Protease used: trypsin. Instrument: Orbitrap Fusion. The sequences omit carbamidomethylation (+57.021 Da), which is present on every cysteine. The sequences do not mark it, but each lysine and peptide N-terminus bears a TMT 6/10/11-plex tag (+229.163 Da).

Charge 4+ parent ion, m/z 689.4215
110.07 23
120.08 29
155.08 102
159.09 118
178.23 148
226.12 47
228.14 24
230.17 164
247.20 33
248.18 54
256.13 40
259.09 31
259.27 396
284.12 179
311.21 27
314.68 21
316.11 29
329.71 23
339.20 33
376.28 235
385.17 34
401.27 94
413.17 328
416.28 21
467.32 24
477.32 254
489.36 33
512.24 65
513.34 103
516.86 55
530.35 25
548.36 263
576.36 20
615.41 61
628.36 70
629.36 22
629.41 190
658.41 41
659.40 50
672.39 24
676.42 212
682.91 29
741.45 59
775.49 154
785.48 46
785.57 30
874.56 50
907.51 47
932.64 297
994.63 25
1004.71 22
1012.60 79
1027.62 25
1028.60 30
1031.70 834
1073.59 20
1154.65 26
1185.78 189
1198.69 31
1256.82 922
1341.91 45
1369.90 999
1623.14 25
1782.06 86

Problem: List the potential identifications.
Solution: KVVFVPGALPGEEVVVQATK (99%)

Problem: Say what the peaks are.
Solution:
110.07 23 unassigned
120.08 29 imm. F
155.08 102 internal-PG
159.09 118 unassigned
178.23 148 unassigned
226.12 47 internal-PGA
228.14 24 internal-VQ
230.17 164 intact tag
247.20 33 unassigned
248.18 54 unassigned
256.13 40 unassigned
259.09 31 internal-EE
259.27 396 unassigned
284.12 179 internal-PGE
311.21 27 unassigned
314.68 21 unassigned
316.11 29 internal-GEE
329.71 23 y4-H2O²⁺
339.20 33 internal-PGAL
376.28 235 y1
385.17 34 unassigned
401.27 94 unassigned
413.17 328 internal-PGEE
416.28 21 unassigned
467.32 24 unassigned
477.32 254 y2
489.36 33 unassigned
512.24 65 internal-PGEEV
513.34 103 unassigned
516.86 55 unassigned
530.35 25 y3-H2O
548.36 263 y3
576.36 20 unassigned
615.41 61 unassigned
628.36 70 unassigned
629.36 22 unassigned
629.41 190 unassigned
658.41 41 y4-H2O
659.40 50 y4-NH3
672.39 24 unassigned
676.42 212 y4
682.91 29 unassigned
741.45 59 unassigned
775.49 154 y5
785.48 46 unassigned
785.57 30 b3
874.56 50 y6
907.51 47 unassigned
932.64 297 b4
994.63 25 unassigned
1004.71 22 unassigned
1012.60 79 unassigned
1027.62 25 unassigned
1028.60 30 unassigned
1031.70 834 b5
1073.59 20 unassigned
1154.65 26 unassigned
1185.78 189 b7
1198.69 31 unassigned
1256.82 922 b8
1341.91 45 a9
1369.90 999 b9
1623.14 25 unassigned
1782.06 86 b13